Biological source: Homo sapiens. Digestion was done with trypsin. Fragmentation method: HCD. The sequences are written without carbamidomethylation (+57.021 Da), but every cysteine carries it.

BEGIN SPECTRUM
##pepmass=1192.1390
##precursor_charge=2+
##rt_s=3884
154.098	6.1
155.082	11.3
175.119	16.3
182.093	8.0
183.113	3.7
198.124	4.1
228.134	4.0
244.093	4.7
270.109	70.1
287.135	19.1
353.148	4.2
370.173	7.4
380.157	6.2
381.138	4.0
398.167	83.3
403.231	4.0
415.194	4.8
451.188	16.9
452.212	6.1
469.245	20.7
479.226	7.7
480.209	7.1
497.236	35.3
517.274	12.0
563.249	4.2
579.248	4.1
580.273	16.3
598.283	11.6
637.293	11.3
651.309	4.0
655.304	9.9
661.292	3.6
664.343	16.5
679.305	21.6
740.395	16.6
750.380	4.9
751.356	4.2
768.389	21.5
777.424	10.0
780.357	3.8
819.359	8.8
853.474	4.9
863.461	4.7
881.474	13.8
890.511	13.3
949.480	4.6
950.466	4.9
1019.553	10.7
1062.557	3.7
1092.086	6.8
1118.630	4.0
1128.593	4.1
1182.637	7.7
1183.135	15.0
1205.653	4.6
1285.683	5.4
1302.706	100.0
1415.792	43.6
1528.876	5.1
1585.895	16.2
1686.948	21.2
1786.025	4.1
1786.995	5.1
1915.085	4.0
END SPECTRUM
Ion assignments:
175.119: y1
403.231: y3
517.274: y4
664.343: y5
777.424: y6
890.511: y7
1019.553: y8
1118.630: y9
1205.653: y10
1302.706: y11
1415.792: y12
1528.876: y13
1585.895: y14
1686.948: y15
1786.025: y16
1092.086: y20++
1285.683: y11-NH3
182.093: b2-H2O
579.248: b6-H2O
679.305: b7-NH3
780.357: b8-NH3
949.480: b10-H2O
950.466: b10-NH3
1062.557: b11-H2O
1182.637: precursor-H2O++
1183.135: precursor-NH3++
155.082: internal PG
228.134: internal QV
244.093: internal DQ
270.109: internal PGD
398.167: internal PGDQ
497.236: internal PGDQV
598.283: internal PGDQVT
Putative IDs:
1. QAPGDQVTGILPSVELLFNLDR picked at isotope +1: probable, 90%
Elemental formula: C106H172N28O34 | Share of listed intensity explained: 69% | Bonds covered: 16 of 21 | Protein: Growth/differentiation factor 9 (GDF9, O60383) | Protein positions: 125-146 | Taxon: Homo sapiens